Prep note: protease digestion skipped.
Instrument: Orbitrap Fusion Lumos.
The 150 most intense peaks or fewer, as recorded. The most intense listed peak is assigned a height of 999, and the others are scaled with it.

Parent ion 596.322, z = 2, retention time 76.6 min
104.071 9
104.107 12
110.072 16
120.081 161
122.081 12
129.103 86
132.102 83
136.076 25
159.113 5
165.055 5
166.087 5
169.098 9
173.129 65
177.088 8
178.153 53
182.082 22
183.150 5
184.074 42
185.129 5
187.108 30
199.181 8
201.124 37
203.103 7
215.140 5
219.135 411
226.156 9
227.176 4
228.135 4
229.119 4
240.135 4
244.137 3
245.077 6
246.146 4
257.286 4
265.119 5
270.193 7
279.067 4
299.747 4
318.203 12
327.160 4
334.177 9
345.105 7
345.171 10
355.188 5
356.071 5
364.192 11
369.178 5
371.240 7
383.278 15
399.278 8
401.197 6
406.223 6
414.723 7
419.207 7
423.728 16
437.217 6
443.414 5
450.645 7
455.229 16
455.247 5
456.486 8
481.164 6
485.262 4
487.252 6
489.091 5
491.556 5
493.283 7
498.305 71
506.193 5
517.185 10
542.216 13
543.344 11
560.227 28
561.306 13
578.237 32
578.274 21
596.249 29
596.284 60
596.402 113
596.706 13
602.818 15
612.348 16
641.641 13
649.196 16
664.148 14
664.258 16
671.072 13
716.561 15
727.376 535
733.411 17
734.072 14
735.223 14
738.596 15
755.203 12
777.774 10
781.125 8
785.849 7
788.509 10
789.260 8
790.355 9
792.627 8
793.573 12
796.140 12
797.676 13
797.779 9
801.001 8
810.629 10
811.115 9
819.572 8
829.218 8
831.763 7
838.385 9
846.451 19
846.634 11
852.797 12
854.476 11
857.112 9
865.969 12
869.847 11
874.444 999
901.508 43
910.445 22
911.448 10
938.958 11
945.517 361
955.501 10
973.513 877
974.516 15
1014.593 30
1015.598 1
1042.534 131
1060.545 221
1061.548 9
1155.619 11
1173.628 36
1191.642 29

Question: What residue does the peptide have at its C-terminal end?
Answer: Leucine or isoleucine, written L/I.

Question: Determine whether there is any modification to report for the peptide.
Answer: No, none.

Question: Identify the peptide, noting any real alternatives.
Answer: RLLDGGDFVSL
Reliability: near certain

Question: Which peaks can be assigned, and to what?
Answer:
imm. F	120.081
y_1	132.102
int VS-CO	159.113
int VS-H2O	169.098
int VS	187.108
int LL-CO	199.181
y_2-H2O	201.124
y_2	219.135
int LL	227.176
int LD	229.119
b_2	270.193
y_3	318.203
int FVS	334.177
int DGGD	345.105
b_7-H2O²⁺	355.188
b_7²⁺	364.192
b_3	383.278
b_4	498.305
b_6	612.348
b_7	727.376
a_8	846.451
b_8	874.444
a_9	945.517
b_9-H2O	955.501
b_9	973.513
b_9 iso1	974.516
b_10-H2O	1042.534
b_10	1060.545
b_10 iso1	1061.548
p	1191.642